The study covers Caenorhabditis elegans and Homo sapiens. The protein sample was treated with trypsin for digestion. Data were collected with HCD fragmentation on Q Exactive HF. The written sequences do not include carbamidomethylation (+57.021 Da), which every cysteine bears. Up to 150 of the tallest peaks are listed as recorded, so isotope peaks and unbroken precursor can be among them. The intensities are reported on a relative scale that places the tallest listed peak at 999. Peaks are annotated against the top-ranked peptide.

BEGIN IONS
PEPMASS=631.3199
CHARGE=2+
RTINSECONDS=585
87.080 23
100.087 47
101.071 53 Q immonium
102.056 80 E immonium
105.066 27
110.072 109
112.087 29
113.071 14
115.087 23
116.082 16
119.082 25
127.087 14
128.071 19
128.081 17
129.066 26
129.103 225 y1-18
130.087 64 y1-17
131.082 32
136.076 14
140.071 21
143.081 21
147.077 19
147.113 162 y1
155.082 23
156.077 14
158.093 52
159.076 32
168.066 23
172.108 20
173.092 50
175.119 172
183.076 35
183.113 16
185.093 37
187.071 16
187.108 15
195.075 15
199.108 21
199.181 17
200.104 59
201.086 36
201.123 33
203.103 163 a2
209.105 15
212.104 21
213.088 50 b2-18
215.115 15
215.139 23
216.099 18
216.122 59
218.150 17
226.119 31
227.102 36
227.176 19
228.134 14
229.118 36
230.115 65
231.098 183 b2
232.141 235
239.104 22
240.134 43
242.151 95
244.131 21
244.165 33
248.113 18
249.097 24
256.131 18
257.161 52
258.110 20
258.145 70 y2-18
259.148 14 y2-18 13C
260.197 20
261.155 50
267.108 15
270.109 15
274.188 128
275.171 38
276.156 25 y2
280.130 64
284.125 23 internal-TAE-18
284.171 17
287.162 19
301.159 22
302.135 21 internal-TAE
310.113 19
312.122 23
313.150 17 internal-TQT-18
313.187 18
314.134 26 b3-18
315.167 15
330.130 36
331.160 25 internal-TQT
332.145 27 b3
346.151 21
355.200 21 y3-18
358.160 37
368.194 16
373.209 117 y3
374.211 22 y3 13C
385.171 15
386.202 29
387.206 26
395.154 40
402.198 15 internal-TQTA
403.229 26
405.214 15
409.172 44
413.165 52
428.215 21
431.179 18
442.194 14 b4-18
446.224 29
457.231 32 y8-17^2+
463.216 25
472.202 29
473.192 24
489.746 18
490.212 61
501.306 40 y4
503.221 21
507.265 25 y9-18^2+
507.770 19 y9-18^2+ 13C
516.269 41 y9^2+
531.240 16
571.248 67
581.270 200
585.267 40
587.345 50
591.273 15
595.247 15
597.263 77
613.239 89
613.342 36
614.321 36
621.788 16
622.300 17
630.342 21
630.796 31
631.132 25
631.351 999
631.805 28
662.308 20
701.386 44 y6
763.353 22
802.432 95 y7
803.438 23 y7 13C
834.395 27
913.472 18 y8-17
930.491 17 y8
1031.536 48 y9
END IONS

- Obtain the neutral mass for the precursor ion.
  With 1.00728 as the proton mass, (m/z − 1.00728) × 2 = 1260.625 Da.

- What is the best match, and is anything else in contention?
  {"TETQTAEKPEK": "99%"}

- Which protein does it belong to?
  Probable ATP-dependent RNA helicase DDX52 (ddx-52, Q21736, Caenorhabditis elegans), residues 556 to 566.

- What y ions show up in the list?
  y1, y2, y3, y4, y6, y7, y8 and y9.

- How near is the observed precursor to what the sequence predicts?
  theoretical_mz=631.3172; error=+4.3 ppm.